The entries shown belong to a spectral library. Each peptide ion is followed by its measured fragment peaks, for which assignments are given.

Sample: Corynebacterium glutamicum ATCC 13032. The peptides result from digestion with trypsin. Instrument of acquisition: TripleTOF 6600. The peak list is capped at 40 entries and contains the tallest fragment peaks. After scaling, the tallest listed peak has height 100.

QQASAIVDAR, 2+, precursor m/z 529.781
1) {834.387, 5}
2) {802.435, 26} <y8>
3) {731.399, 17} <y7>
4) {644.372, 15} <y6>
5) {581.312, 5} <b6-H2O>
6) {573.333, 15} <y5>
7) {475.802, 8}
8) {468.220, 5} <b5-H2O>
9) {460.252, 11} <y4>
10) {457.804, 50}
11) {452.786, 11}
12) {443.235, 4}
13) {416.798, 12}
14) {380.159, 11}
15) {363.132, 5}
16) {361.180, 7} <y3>
17) {344.154, 6} <y3-NH3>
18) {315.201, 6}
19) {311.137, 7} <b3-NH3>
20) {272.161, 5} <internal SAI>
21) {246.156, 100} <y2>
22) {240.098, 34} <b2-NH3>
23) {239.116, 18} <b2-H2O>
24) {230.114, 4} <internal ASA>
25) {229.129, 7} <a2>
26) {223.073, 7}
27) {212.104, 16} <internal ASA-H2O>
28) {211.119, 15}
29) {199.180, 4}
30) {195.076, 5}
31) {187.093, 6}
32) {185.141, 7}
33) {175.120, 20} <y1>
34) {158.093, 9} <y1-NH3>
35) {157.130, 6}
36) {146.092, 7}
37) {130.077, 4}
38) {129.066, 23}
39) {128.081, 13}
40) {101.072, 4} <a1>
Confidence in the match: 99%